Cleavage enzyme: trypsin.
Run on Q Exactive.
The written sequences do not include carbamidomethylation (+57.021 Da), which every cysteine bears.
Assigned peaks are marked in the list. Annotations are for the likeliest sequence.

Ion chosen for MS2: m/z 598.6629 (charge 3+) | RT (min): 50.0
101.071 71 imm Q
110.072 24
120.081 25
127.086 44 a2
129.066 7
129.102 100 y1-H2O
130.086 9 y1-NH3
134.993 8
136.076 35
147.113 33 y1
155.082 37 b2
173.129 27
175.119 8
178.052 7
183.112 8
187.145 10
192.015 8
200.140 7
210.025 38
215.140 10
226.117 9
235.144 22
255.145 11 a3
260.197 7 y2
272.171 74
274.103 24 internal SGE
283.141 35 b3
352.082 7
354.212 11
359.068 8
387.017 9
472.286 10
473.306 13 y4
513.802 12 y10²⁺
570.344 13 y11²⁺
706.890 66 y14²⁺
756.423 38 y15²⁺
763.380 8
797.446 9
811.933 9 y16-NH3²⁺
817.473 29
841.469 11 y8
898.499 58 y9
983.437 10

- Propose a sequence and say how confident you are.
  GPQVSGELKGPGVDVNLK, very strong

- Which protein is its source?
  Neuroblast differentiation-associated protein AHNAK (AHNAK, Q09666), residues 5426 to 5443.

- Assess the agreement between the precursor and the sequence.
  Taking 598.6634 as the calculated m/z, the error equals -0.8 ppm.

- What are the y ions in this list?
  y1, y2, y4, y8, y9, y10, y11, y14 and y15.

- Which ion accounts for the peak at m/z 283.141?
  m/z: 283.141 | Ion: b3 | Description: the first 3 residues (GPQ), charge 1+